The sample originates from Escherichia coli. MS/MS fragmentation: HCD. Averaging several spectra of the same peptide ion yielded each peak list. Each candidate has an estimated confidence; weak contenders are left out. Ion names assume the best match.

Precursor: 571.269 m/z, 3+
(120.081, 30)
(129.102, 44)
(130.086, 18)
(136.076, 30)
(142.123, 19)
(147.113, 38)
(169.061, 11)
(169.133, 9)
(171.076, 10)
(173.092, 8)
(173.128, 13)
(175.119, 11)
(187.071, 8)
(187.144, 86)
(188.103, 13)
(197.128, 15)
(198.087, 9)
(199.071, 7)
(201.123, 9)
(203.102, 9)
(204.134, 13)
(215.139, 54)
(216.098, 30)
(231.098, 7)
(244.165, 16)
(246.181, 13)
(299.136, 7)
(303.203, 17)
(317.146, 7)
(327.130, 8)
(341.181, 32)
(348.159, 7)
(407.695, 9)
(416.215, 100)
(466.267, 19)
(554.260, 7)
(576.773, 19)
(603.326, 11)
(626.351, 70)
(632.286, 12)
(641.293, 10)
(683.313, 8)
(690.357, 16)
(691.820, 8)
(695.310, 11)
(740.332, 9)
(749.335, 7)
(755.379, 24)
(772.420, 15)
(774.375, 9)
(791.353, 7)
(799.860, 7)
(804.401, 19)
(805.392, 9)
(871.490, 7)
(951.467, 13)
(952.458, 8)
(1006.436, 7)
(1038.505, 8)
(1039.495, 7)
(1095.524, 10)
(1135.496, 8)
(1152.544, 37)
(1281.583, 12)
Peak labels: {"120.08": "imm(F)", "129.10": "y1-H2O", "130.09": "y1-NH3", "136.08": "imm(Y)", "147.11": "y1", "169.06": "int. EG-H2O", "187.07": "int. EG", "187.14": "a2", "197.13": "b2-H2O", "203.10": "int. TE-CO", "215.14": "b2", "231.10": "int. TE", "246.18": "y2", "303.20": "y3", "466.27": "y4", "576.77": "y11 2+", "603.33": "y5", "632.29": "y12-H2O 2+", "641.29": "y12 2+", "683.31": "y13-NH3 2+", "690.36": "y6", "691.82": "y13 2+", "740.33": "y14-H2O 2+", "749.34": "y14 2+", "791.35": "y15-NH3 2+", "799.86": "y15 2+", "804.40": "y7", "805.39": "y7 13C", "951.47": "y8", "952.46": "y8 13C", "1038.51": "y9", "1039.50": "y9 13C", "1095.52": "y10", "1152.54": "y11", "1281.58": "y12"}
Ranking: {"ITN(+0.98)TEGGSFNSHYGVK": "confident, 99%"}
Modified residues: deamidation on N3
Formula: C74H110N20O27
Calculated mass: 1710.7849 Da
Explained intensity: 56%
Bonds covered: 15 of 15
Protein match: Metalloprotease PmbA (pmbA, P0AFK0)
Position in protein: 155-170
Organism: Escherichia coli
Order not fixed by the main ion series: none